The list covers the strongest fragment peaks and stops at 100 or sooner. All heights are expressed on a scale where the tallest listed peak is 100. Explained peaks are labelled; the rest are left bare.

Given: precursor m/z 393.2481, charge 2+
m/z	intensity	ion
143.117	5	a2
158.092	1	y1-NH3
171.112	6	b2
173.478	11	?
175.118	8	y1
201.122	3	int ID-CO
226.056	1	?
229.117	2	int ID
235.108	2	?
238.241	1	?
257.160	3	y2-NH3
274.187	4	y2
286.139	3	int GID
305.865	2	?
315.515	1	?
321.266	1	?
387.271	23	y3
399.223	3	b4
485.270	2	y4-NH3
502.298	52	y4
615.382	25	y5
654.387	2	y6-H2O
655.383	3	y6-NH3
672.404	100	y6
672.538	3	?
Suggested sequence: LGIDIVR
How sure: 99%
PTMs: none
Calculated monoisotopic mass: 784.4807 Da
Share of listed intensity explained: 91%
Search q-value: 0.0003
Source protein: Hsp60-like protein (mcp60, B6JVZ9)
Residues: 471-477
Measured neutral mass: 784.482 Da

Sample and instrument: In terms of species, the sample is from Schizosaccharomyces japonicus. Sample details: material: vegetative cells; genotype: Pab2-TurboID fusion; treatment: bait: Pab2-TurboID proximity labeling; extract: streptavidin enrichment of biotinylated proteins. Cleaved with trypsin. MS instrument: Orbitrap Fusion | fragmentation: HCD.